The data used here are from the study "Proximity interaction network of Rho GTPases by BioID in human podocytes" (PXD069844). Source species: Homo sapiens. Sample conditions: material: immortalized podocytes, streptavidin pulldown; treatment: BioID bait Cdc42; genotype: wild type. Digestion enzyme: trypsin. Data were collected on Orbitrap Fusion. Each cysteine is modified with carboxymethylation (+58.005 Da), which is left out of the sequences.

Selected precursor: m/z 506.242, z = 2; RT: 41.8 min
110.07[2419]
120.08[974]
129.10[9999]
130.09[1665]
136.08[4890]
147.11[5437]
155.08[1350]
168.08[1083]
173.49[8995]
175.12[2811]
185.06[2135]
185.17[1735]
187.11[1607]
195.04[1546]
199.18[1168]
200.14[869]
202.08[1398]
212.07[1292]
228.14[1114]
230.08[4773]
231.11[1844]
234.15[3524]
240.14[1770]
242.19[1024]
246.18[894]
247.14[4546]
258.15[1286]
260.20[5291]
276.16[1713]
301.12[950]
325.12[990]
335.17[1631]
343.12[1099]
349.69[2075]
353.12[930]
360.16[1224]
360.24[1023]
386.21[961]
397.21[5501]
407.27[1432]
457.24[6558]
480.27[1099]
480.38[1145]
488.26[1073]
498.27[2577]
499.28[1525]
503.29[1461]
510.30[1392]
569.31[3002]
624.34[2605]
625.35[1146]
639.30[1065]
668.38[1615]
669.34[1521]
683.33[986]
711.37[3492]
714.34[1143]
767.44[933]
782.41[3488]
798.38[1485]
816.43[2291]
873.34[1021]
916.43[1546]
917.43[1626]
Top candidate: DNASNIYSK
Confidence in the match: firm, 99%
Close rivals: -
Elemental formula: C42H66N12O17
Intensity explained: 36%
Bonds covered: 7 of 8
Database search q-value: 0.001
Organism: Homo sapiens
Annotation: 129.10 -> y1-H2O+ | 397.21 -> y3+ | 147.11 -> y1+ | 136.08 -> Y immonium | 230.08 -> b2+ | 234.15 -> y2+ | 711.37 -> y6+ | 782.41 -> y7+ | 624.34 -> y5+ | 130.09 -> y1-NH3+ | 202.08 -> a2+ | 510.30 -> y4+ | 212.07 -> b2-H2O+ | 386.21 -> int. ASNI | 301.12 -> b3+